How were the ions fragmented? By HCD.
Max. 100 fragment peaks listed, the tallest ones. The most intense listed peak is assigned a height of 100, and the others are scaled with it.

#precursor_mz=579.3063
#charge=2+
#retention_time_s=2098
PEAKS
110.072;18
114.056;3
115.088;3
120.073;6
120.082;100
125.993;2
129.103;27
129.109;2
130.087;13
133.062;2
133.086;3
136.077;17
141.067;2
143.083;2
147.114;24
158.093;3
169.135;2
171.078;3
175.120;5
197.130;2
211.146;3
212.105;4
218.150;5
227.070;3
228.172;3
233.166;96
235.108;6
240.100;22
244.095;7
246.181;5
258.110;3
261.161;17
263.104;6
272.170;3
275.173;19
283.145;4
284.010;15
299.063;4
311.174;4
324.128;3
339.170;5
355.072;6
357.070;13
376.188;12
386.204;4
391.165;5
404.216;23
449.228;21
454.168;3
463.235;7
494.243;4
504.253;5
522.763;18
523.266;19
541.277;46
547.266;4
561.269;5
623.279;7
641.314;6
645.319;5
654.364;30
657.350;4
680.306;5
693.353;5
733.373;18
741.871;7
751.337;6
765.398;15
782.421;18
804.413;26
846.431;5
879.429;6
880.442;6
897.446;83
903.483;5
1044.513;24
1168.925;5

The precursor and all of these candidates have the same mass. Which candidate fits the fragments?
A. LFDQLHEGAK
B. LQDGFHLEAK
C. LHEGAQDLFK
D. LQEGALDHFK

A fits best.

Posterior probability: 0.99
Fragment assignments:
- immonium H, 110.072
- immonium F, 120.082
- y1-H2O, 129.103
- y1-NH3, 130.087
- y1, 147.114
- y2, 218.150
- a2, 233.166
- internal FD-CO, 235.108
- internal EGA-H2O, 240.100
- internal DQ, 244.095
- internal EGA, 258.110
- b2, 261.161
- internal FD, 263.104
- y3, 275.173
- b3, 376.188
- y4-H2O, 386.204
- internal FDQ, 391.165
- y4, 404.216
- y8++, 449.228
- internal DQLH, 494.243
- b4, 504.253
- y9++, 522.763
- y5-H2O, 523.266
- y5, 541.277
- y6, 654.364
- y7-NH3, 765.398
- y7, 782.421
- y8-H2O, 879.429
- y8, 897.446
- y9, 1044.513